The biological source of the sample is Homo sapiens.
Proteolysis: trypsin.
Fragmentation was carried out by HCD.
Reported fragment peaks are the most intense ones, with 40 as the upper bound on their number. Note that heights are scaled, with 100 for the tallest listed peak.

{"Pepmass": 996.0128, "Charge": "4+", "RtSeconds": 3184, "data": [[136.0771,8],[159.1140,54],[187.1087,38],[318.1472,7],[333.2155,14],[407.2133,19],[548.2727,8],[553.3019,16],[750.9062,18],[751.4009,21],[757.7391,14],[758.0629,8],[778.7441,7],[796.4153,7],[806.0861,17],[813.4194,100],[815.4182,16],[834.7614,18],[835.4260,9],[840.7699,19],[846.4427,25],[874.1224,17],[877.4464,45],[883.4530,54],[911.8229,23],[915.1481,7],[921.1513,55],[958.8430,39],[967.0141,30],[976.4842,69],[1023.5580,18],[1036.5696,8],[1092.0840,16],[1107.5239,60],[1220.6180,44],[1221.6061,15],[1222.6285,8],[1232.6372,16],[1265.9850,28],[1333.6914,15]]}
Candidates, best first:
1. SVVDFIQKHGNFKGFIDLHSYSQLLMYPYGYSVK, high, 90%
PTMs: none | Protein match: Carboxypeptidase A4 (CPA4, Q9UI42) | Location: 290-323 | Neutral mass: 3980.022 Da
Fragment assignments: 813.4194 y7; 976.4842 y8; 1107.5239 y9; 921.1513 b24^3+; 883.4530 b23^3+; 159.1140 a2; 1220.6180 y10; 958.8430 b25^3+; 187.1087 b2; 967.0141 b17^2+; 751.4009 b13^2+ isotope; 407.2133 y7^2+; 840.7699 b22^3+; 750.9062 b13^2+; 1023.5580 b18^2+; 1232.6372 y31^3+; 1092.0840 b19^2+; 553.3019 y5; 1333.6914 y11; 333.2155 y3; 548.2727 b5; 1036.5696 b9-H2O; 136.0771 immonium Y; 318.1472 internal-PYG